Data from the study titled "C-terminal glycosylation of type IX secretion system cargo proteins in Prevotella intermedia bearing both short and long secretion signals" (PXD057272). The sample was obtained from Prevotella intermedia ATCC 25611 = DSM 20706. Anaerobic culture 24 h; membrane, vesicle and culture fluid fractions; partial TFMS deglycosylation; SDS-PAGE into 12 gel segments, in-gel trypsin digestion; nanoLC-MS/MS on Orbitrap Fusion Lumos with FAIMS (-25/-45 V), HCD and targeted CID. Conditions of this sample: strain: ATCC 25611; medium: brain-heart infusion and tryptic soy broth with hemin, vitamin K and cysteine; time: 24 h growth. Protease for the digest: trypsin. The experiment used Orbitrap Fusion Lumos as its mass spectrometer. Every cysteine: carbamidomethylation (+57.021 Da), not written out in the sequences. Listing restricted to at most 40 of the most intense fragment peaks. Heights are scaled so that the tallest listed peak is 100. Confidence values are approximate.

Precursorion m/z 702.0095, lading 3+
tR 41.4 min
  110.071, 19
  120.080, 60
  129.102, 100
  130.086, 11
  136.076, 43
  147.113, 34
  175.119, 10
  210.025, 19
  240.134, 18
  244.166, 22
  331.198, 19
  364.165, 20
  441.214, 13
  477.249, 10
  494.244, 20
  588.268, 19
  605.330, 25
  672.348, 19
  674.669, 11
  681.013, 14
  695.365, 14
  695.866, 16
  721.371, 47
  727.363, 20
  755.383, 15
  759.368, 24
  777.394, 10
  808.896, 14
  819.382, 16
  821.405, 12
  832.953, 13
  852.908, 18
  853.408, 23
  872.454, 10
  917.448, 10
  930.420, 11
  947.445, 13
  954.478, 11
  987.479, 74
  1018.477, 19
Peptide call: DGVKPFDLDVAQM(ox)FGHSPK - firm
Modifications: oxidation on M13
Chemical formula: C94H142N24O29S
Mass error: -1.4 ppm
Share of listed intensity explained: 64%
Backbone bonds with an ion: 11 of 18
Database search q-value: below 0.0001
Protein: Phosphoribosylformylglycinamidine synthase (purL, A0A2G8IAN7)
Protein positions: 545-563
Precursor neutral mass: 2103.007 Da
Stretches of unproven order: D1-K4, P5-D7, F14-H16
Identified fragments:
  110.071, 19 "immonium H"
  120.080, 60 "immonium F"
  129.102, 100 "y1-H2O"
  130.086, 11 "y1-NH3"
  136.076, 43 "?"
  147.113, 34 "y1"
  175.119, 10 "?"
  210.025, 19 "?"
  240.134, 18 "b5-H2O^2"
  244.166, 22 "y2"
  331.198, 19 "y3"
  364.165, 20 "?"
  441.214, 13 "?"
  477.249, 10 "?"
  494.244, 20 "b9^2"
  588.268, 19 "internal PFDLD"
  605.330, 25 "?"
  672.348, 19 "y6"
  674.669, 11 "?"
  681.013, 14 "?"
  695.365, 14 "?"
  695.866, 16 "?"
  721.371, 47 "?"
  727.363, 20 "?"
  755.383, 15 "y7-CH4SO"
  759.368, 24 "b7"
  777.394, 10 "?"
  808.896, 14 "?"
  819.382, 16 "y7"
  821.405, 12 "?"
  832.953, 13 "?"
  852.908, 18 "y15^2"
  853.408, 23 "y15^2 iso1"
  872.454, 10 "b8"
  917.448, 10 "?"
  930.420, 11 "y8-NH3"
  947.445, 13 "y8"
  954.478, 11 "y9-CH4SO"
  987.479, 74 "b9"
  1018.477, 19 "y9"